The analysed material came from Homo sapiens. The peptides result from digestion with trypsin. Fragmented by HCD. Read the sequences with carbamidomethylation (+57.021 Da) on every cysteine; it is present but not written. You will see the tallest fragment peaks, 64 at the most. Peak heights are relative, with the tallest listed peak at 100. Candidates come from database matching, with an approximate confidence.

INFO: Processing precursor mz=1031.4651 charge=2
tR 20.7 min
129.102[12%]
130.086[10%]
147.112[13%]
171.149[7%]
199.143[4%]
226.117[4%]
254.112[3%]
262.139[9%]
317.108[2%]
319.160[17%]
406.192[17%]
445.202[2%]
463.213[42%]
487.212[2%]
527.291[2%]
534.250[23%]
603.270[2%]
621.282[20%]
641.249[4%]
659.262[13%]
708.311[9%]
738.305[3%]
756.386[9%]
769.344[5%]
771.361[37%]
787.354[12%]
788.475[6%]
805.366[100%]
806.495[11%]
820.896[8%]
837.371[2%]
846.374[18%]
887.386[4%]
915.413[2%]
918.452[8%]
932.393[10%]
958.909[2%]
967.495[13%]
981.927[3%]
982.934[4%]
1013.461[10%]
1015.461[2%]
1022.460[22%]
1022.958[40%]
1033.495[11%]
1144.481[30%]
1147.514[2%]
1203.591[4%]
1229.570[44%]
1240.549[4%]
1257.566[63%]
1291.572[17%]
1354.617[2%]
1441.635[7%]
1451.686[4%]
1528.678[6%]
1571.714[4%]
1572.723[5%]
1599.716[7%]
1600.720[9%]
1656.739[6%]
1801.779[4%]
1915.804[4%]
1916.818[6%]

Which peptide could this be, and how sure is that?
1) VVGDREN(deam)GSDNLPSSAGSGDK 0.99

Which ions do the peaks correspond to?
- y9, 805.366
- b12, 1257.566
- a12, 1229.570
- y5, 463.213
- precursor-17(2+), 1022.958
- b7, 771.361
- b11, 1144.481
- y6, 534.250
- precursor-18(2+), 1022.460
- y7, 621.282
- y17(2+), 846.374
- y14, 1291.572
- y3, 319.160
- y4, 406.192
- y1, 147.112
- y1-18, 129.102
- y9-18, 787.354
- y1-17, 130.086
- y19(2+), 932.393
- y2, 262.139
- b16 13C, 1600.720
- y8, 708.311
- y10, 918.452
- a2, 171.149
- b16, 1599.716
- b20 13C, 1916.818
- b15, 1528.678
- b17, 1656.739
- a16 13C, 1572.723
- b2, 199.143
- b12-17, 1240.549
- a16, 1571.714
- b20, 1915.804
- y20(2+), 981.927
- b5, 527.291
- y7-18, 603.270
- y5-18, 445.202
- b13, 1354.617
- y11-17, 1015.461
- y12, 1147.514
- internal-SDN, 317.108
- b9, 915.413
- y17-18(2+), 837.371
- internal-PSSAGS, 487.212

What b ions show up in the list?
b2, b5, b7, b9, b11, b12, b13, b15, b16, b17 and b20.

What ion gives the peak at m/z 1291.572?
What appears at m/z 1291.572 is y14, namely the last 14 residues (GSDNLPSSAGSGDK), charge 1+.

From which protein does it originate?
Tumor protein D54 (TPD52L2, O43399), residues 178 to 198.

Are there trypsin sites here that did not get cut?
1 in total, after R5.